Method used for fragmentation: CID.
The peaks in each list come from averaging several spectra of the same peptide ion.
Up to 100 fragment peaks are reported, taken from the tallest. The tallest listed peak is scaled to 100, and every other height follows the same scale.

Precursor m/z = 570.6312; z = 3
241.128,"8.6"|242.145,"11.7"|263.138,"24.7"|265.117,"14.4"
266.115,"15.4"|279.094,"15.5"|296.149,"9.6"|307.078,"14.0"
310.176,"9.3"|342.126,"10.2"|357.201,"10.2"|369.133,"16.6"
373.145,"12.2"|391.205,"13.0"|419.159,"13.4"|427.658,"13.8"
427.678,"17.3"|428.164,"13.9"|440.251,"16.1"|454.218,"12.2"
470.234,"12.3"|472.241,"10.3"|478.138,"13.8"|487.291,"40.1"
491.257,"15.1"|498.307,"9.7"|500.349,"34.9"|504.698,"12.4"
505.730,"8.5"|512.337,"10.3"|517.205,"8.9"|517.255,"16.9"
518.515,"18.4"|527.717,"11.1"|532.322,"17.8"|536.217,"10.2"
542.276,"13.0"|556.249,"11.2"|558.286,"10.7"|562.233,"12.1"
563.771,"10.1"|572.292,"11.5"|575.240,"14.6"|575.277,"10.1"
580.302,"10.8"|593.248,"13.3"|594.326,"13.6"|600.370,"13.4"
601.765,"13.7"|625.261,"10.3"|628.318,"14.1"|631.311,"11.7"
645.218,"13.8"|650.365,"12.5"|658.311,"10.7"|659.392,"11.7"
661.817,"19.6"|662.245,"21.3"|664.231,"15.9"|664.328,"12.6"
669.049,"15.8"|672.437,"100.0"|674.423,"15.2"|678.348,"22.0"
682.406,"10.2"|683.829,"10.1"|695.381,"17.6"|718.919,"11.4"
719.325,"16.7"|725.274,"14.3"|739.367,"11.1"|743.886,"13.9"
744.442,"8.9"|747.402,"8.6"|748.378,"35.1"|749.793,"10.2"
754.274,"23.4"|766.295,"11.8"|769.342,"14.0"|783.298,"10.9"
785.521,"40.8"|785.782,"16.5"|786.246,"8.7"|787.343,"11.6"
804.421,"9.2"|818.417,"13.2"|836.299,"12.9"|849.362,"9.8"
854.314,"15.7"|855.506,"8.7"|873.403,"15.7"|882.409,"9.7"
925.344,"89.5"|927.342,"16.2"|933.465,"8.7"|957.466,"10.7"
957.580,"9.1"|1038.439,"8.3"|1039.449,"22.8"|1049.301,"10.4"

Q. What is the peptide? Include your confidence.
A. DWHPGC(cam)TAITALIVR, very strong

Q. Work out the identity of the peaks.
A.
- 427.658: b(7)^2
- 428.164: b(7)^2 isotope
- 500.349: y(4)
- 536.217: b(4)
- 575.240: b(5)-H2O
- 593.248: b(5)
- 672.437: y(6)
- 785.521: y(7)
- 836.299: b(7)-H2O
- 854.314: b(7)
- 925.344: b(8)
- 957.580: y(9)
- 1038.439: b(9)

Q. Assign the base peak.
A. Identity of m/z 672.437: y(6) - the last 6 residues (TALIVR), charge 1+.